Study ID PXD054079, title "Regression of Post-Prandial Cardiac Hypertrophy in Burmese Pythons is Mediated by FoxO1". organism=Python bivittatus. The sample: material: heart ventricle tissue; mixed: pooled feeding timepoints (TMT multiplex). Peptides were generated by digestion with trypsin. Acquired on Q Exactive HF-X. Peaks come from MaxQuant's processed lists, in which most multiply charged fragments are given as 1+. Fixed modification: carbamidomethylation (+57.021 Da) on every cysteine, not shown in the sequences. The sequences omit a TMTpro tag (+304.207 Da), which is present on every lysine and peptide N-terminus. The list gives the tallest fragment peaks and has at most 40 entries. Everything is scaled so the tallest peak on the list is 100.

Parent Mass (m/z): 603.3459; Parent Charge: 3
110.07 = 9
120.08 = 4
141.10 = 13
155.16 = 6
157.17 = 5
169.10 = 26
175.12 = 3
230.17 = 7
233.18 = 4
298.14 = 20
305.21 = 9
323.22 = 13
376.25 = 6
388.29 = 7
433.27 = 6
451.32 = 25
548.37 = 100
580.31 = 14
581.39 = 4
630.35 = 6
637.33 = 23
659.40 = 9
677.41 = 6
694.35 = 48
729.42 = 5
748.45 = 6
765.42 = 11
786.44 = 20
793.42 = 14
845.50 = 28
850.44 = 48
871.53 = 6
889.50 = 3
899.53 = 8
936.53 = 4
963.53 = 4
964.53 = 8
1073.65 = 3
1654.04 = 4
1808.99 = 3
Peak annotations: 451.32 y1+ +K | 548.37 y2+ +P | 677.41 y3+ +E | 748.45 y4+ +A | 845.50 y5+ +P | 376.25 b1+ +A | 433.27 b2+ +G | 580.31 b3+ +M[Oxidation] | 637.33 b4+ +G | 694.35 b5+ +G | 793.42 b6+ +V | 850.44 b7+ +G | 963.53 b8+ +L | 659.40 y3-H2O+ | 630.35 b5-CH4SO+ | 729.42 b6-CH4SO+ | 786.44 b7-CH4SO+ | 899.53 b8-CH4SO+ | 765.42 a6+ | 141.10 int PA-CO | 169.10 int PA | 298.14 int PAE | 305.21 intact tag
Assignment: AGM[Oxidation]GGVGLPAEPK
Chance of being right: 99%
Mods: oxidation on M3; Formula: C67[13C]14H136N16[15N]4O23S; Monoisotopic mass: 1807.0159 Da; Error: -0.0 ppm; From protein: Microtubule-associated protein (MAP4, A0A9F5IVT9); Species: Python bivittatus; Observed mass: 1807.016 Da; Order not shown by the fragments: none